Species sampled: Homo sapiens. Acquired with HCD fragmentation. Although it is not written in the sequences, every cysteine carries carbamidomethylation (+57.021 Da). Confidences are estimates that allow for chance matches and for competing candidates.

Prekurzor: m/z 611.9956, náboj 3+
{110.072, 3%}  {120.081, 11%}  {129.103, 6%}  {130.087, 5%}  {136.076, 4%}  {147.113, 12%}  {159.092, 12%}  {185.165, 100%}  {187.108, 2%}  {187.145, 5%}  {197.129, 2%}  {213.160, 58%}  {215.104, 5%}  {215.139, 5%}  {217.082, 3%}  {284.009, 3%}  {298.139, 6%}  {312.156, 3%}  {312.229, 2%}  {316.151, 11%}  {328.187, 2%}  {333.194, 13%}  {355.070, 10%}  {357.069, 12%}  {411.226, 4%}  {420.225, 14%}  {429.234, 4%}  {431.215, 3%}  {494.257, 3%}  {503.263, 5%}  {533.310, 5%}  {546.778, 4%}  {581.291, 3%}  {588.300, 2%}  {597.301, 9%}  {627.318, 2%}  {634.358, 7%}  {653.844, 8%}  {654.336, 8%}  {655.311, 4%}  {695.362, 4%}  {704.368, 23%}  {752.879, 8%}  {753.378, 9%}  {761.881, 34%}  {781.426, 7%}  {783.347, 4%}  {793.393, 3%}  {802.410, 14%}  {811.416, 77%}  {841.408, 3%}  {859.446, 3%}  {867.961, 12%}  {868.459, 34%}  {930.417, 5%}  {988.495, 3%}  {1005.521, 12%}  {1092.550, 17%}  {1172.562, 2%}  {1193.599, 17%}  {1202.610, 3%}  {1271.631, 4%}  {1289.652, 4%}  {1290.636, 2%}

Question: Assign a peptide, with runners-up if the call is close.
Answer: VLVDTLTSHSFTLSWK, 99%

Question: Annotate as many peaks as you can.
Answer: immonium H at 110.072; immonium F at 120.081; y1-H2O at 129.103; y1-NH3 at 130.087; y1 at 147.113; immonium W at 159.092; a2 at 185.165; int(VD-CO) at 187.108; int(TL-CO) at 187.145; int(TL-H2O) at 197.129; b2 at 213.160; int(VD) at 215.104; int(TL) at 215.139; int(DT) at 217.082; int(VDT-H2O) at 298.139; b3 at 312.229; int(VDT) at 316.151; int(LVD) at 328.187; y2 at 333.194; y3 at 420.225; int(LVDT) at 429.234; int(DTLT) at 431.215; y8-H2O^2 at 494.257; y8^2 at 503.263; y4 at 533.310; y9^2 at 546.778; y10-H2O^2 at 588.300; y10^2 at 597.301; y5 at 634.358; y11^2 at 653.844; y12-H2O^2 at 695.362; y12^2 at 704.368; y13-H2O^2 at 752.879; y13-H2O^2 M+1 at 753.378; y13^2 at 761.881; y6 at 781.426; y14-H2O^2 at 802.410; y14^2 at 811.416; y15-NH3^2 at 859.446; y15^2 at 867.961; y7 at 868.459; y8-NH3 at 988.495; y8 at 1005.521; y9 at 1092.550; y10 at 1193.599; y11-NH3 at 1289.652

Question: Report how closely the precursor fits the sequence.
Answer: Using the theoretical m/z of 611.9964, one obtains an error of -1.2 ppm.

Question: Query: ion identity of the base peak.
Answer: The peak at m/z 185.165 is a2: the first 2 residues (VL), charge 1+, minus CO.

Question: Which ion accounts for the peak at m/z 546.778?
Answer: Ion y9^2 is the peak at m/z 546.778: the last 9 residues (SHSFTLSWK), charge 2+.

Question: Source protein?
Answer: Oncostatin-M-specific receptor subunit beta (OSMR, Q99650), residues 631 to 646.